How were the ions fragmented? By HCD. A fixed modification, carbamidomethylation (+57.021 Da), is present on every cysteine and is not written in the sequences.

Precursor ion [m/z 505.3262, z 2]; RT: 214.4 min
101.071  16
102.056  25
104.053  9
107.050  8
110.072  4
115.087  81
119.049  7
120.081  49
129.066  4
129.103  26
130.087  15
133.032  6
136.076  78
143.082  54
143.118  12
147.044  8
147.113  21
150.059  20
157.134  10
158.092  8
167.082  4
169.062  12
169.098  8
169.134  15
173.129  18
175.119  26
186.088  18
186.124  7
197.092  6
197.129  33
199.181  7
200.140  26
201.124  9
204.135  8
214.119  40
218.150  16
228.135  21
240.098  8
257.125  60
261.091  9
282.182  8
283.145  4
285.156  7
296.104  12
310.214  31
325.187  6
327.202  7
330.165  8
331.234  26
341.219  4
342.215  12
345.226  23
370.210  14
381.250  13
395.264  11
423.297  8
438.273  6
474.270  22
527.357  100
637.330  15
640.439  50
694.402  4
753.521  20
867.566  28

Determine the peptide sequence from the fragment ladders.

With a charge of 2+, the precursor at m/z 505.3262 amounts to 1008.638 Da as a neutral molecule.

Beginning at water plus a proton (19.018), read the y ions from the C-terminus:
y1 147.113: +128.095 = K
y2 218.150: +71.037 = A
y3 331.234: +113.084 = L/I
y5 527.357: +196.123 = a gap consistent with P + V
y6 640.439: +113.082 = L/I
y7 753.521: +113.082 = L/I
y8 867.566: +114.045 = N
Whole peptide (MH+) minus the last y ion: 142.08 = a gap consistent with A + A

b ladder, starting at 1.007 for a proton, read from the N-terminus:
b 143.082: +142.075 = a gap consistent with A + A
b 257.125: +114.043 = N
b 370.210: +113.085 = L/I

Putting the steps together: <gap 142.075>NLL<gap 196.123>LAK. This is not a full sequence. Read L as L or I.

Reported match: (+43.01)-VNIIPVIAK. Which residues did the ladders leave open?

142.075 Da is (+43.01)-V, whose residues add up to 142.074.
196.123 Da is PV, whose residues add up to 196.121.
Whole peptide: calculated 1008.633 Da, measured 1008.638.

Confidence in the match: 99%
Fragment assignments: 115.09: a1; 129.10: y1-H2O; 130.09: y1-NH3; 143.08: b1; 147.11: y1; 169.13: internal PV-CO; 197.13: internal PV; 200.14: y2-H2O; 201.12: y2-NH3; 218.15: y2; 228.14: internal NI; 240.10: b2-NH3; 257.13: b2; 310.21: internal IPV; 331.23: y3; 341.22: internal NII; 342.22: a3; 370.21: b3; 381.25: internal PVIA; 423.30: internal IIPV; 438.27: internal NIIP; 527.36: y5; 640.44: y6; 753.52: y7; 867.57: y8